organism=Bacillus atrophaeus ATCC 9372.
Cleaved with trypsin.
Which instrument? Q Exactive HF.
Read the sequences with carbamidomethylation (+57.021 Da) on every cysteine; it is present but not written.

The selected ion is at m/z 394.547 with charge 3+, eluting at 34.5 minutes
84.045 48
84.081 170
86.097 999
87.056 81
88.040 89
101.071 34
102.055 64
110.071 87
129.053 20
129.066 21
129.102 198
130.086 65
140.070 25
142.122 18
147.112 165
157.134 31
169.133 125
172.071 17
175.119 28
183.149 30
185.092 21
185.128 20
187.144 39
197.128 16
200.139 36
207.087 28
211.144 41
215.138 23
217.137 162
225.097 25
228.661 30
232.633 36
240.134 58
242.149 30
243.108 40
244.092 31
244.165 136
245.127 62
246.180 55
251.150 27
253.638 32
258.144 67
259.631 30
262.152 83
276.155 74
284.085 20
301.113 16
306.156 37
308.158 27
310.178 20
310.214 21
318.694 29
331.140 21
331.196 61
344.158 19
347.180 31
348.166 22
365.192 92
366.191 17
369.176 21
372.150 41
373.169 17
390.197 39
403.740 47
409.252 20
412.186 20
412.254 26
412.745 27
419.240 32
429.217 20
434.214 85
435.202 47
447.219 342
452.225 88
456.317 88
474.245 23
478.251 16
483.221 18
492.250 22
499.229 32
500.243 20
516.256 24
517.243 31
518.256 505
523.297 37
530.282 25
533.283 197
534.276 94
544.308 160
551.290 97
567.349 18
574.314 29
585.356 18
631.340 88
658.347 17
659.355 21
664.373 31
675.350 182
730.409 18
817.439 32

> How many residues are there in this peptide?
11 residues in total.

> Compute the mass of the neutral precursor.
The neutral mass is 1180.619 Da, from (m/z − 1.00728) × 3.

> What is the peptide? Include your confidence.
  NLHSVLAGNEK [99%]

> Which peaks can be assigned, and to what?
84.045: imm(E-H2O)
84.081: imm(K-NH3)
86.097: imm(L/I)
87.056: a1
101.071: internal AG-CO
102.055: imm(E)
110.071: imm(H)
129.066: internal AG
129.102: y1-H2O
130.086: y1-NH3
147.112: y1
157.134: internal LA-CO
172.071: internal GN
185.128: internal LA
200.139: a2
207.087: internal HS-H2O
225.097: internal HS
242.149: internal LAG
243.108: internal AGN
244.092: internal NE
251.150: internal LH
258.144: y2-H2O
259.631: y5²⁺
276.155: y2
301.113: internal GNE
347.180: b3-H2O
348.166: b3-NH3
365.192: b3
372.150: internal AGNE
373.169: y3-NH3
390.197: y3
434.214: b4-H2O
435.202: b4-NH3
447.219: y4
452.225: b4
500.243: y5-H2O
518.256: y5
523.297: a5
533.283: b5-H2O
551.290: b5
631.340: y6
664.373: b6
730.409: y7
817.439: y8

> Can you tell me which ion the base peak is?
The signal at m/z 86.097 is annotated imm(L/I): the immonium ion of leucine or isoleucine.

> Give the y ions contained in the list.
y1, y2, y3, y4, y5, y6, y7 and y8.

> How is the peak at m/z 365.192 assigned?
Ion b3 is the peak at m/z 365.192: the first 3 residues (NLH), charge 1+.

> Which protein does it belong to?
Arginase (BATR1942_18215, A0ABM5M2T5), residues 65 to 75.